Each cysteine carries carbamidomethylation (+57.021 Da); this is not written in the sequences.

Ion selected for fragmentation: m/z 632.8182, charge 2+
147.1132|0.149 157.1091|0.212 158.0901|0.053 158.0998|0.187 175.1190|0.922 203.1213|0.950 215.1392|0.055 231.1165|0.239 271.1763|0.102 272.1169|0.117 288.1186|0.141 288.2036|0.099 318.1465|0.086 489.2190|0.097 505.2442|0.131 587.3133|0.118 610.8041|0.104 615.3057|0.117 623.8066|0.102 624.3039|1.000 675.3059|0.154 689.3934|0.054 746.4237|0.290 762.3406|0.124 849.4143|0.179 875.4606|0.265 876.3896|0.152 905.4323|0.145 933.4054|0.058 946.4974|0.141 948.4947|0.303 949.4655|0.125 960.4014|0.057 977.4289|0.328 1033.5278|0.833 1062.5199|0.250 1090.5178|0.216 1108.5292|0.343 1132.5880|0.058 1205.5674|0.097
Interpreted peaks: [(175.1190, "y1 +R"), (288.2036, "y2 +I"), (689.3934, "y6"), (849.4143, "y7 +C"), (948.4947, "y8 +V"), (1108.5292, "y9 +C"), (675.3059, "b5"), (762.3406, "b6 +S"), (876.3896, "b7 +N"), (977.4289, "b8 +T"), (489.2190, "b8^2"), (1090.5178, "b9 +I"), (157.1091, "y1-18"), (158.0901, "y1-17"), (271.1763, "y2-17"), (960.4014, "b8-17"), (1062.5199, "a9"), (623.8066, "precursor-18^2"), (624.3039, "precursor-17^2"), (215.1392, "int. TI")]
Call: RCVCVSNTIR
Estimated confidence: 99%
Mods: only the fixed ones; Calculated mass: 1263.6176 Da; Precursor mass error: +3.3 ppm; Explained intensity: 52%; Protein: AT-rich interactive domain-containing protein 1A (ARID1A, O14497); Location: 1980-1989; Organism: Homo sapiens; Measured neutral mass: 1263.622 Da; Residues the ladder does not order: none

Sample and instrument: The origin of the sample is Homo sapiens. The study asks how loss of the E3 ubiquitin ligase TRAF7, mutated in meningioma, rewires the proteome of primary meningeal cells. These shotgun proteome runs likely compare TRAF7 knockdown (shTRAF7) with GFP control knockdown (shGFP), in triplicate. Sample details: material: primary meningeal cells; extract: tryptic digest, total proteome. Digest: trypsin. MS/MS acquired on Q Exactive HF.